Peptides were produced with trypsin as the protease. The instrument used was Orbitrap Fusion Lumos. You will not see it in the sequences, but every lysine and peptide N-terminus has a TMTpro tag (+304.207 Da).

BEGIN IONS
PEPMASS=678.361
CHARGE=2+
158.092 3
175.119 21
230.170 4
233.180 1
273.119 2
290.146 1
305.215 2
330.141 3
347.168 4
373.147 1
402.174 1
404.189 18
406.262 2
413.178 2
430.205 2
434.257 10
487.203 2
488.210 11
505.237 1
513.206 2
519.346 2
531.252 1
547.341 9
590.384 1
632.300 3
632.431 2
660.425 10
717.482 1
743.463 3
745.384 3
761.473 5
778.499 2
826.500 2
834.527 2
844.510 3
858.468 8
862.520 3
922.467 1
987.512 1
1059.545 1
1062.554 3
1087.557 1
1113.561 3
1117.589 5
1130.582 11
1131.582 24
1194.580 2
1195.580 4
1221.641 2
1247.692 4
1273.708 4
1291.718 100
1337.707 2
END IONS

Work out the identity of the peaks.
175.12: y1
434.26: b1
660.43: b3
547.34: b2
858.47: y8-64
761.47: b4
347.17: y3
844.51: b5-18
745.38: y7-64
330.14: y3-17
632.30: y6-64
743.46: b4-18
158.09: y1-17
862.52: b5
632.43: a3
406.26: a1
519.35: a2
834.53: a5
273.12: y2-17
305.22: intact tag
430.21: y4-64
531.25: y5-64
922.47: y8
290.15: y2

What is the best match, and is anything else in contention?
ELLTTM[Oxidation]GDR
ID confidence: confident, 99%

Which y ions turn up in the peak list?
y1, y2, y3 and y8.

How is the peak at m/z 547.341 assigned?
Assignment for m/z 547.341: b2, i.e. the first 2 residues (EL), charge 1+.